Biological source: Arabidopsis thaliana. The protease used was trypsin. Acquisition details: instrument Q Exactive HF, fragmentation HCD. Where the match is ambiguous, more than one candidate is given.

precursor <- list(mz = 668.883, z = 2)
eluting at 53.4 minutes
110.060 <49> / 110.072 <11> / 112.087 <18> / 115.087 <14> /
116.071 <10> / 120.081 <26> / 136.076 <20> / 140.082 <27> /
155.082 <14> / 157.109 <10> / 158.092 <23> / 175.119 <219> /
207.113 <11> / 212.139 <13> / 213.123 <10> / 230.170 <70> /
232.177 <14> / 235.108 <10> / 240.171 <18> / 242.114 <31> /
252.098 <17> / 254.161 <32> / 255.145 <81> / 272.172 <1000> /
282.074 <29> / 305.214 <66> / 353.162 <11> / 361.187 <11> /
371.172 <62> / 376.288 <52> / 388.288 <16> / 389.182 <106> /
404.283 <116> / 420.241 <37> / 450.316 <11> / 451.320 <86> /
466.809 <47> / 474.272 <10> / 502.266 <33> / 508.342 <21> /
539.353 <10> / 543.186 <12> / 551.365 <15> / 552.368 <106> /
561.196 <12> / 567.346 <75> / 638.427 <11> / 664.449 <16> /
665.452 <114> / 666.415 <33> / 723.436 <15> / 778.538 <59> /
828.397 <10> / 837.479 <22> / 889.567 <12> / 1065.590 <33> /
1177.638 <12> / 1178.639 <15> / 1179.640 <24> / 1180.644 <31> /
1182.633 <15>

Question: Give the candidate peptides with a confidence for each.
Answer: [+304.2071]-VYVGNLDPR - firm, 99%

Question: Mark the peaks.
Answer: 272.172 -> y2; 175.119 -> y1; 404.283 -> b1; 255.145 -> y2-NH3; 567.346 -> b2; 305.214 -> intact tag; 376.288 -> a1; 666.415 -> b3; 1065.590 -> b7; 254.161 -> y2-H2O; 158.092 -> y1-NH3; 837.479 -> b5; 136.076 -> imm Y; 112.087 -> imm R-NH3; 723.436 -> b4; 157.109 -> y1-H2O; 539.353 -> a2

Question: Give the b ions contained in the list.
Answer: b1, b2, b3, b4, b5 and b7.

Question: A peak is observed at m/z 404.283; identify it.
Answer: The peak at m/z 404.283 is the ion b1, which here means the first residue (V), charge 1+.

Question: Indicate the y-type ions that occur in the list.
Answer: y1 and y2.